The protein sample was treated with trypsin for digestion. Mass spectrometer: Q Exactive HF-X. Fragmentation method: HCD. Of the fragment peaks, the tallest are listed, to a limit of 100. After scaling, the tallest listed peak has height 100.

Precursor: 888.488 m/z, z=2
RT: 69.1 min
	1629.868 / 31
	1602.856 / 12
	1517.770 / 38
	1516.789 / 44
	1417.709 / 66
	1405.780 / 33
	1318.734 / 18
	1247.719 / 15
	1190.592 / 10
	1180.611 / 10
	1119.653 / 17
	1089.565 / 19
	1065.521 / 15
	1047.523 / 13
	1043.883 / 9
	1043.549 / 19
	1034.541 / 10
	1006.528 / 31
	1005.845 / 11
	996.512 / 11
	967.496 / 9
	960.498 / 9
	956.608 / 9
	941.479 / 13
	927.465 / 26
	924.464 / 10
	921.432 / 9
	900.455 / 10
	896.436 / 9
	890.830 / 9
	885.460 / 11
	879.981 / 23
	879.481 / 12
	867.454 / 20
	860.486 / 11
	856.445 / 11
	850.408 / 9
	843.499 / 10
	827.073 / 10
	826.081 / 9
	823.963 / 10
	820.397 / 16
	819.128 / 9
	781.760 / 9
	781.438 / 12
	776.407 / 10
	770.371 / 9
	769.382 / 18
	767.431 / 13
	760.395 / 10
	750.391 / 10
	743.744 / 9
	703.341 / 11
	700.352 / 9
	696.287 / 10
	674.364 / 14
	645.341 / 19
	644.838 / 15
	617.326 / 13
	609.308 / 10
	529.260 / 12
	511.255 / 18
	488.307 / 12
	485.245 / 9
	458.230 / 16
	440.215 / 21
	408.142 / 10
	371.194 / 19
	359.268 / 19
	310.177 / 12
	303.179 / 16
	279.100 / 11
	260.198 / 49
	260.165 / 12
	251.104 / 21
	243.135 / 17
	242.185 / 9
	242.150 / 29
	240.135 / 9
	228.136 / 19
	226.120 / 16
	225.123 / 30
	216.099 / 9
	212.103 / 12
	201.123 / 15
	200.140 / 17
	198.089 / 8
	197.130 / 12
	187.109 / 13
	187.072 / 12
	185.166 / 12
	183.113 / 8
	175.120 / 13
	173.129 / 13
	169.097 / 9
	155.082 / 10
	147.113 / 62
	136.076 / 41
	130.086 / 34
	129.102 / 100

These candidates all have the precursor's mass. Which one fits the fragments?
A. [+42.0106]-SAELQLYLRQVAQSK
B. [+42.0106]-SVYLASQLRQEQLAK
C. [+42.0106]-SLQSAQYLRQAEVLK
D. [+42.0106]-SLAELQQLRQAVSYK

The peptide is [+42.0106]-SLQSAQYLRQAEVLK (C). Matched b and y ion counts: 4 for A, 3 for B, 22 for C and 6 for D.

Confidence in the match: 0.99
Identified fragments: {"y1-H2O": 129.10, "b12": 1417.71, "y1": 147.11, "y2": 260.20, "b13": 1516.79, "Imm-Y": 136.08, "y1-NH3": 130.09, "y12": 1405.78, "b14": 1629.87, "b2-H2O": 225.12, "internal-LQ": 242.15, "prec-NH3++": 879.98, "b4-H2O": 440.22, "b9": 1089.57, "b3": 371.19, "y3": 359.27, "b11++ isotope": 645.34, "b5-H2O": 511.26, "y11": 1318.73, "b2": 243.14, "y9": 1119.65, "b4": 458.23, "b7": 820.40, "b11++": 644.84, "y10": 1247.72, "y13++": 767.43, "prec-H2O++": 879.48, "y4": 488.31, "b5": 529.26, "b10++": 609.31, "y7": 843.50, "b13-NH3++": 750.39, "y14++": 823.96, "b12-H2O++": 700.35, "internal-QS": 216.10, "y2-H2O": 242.19, "internal-RQAE": 485.25, "internal-QS-H2O": 198.09}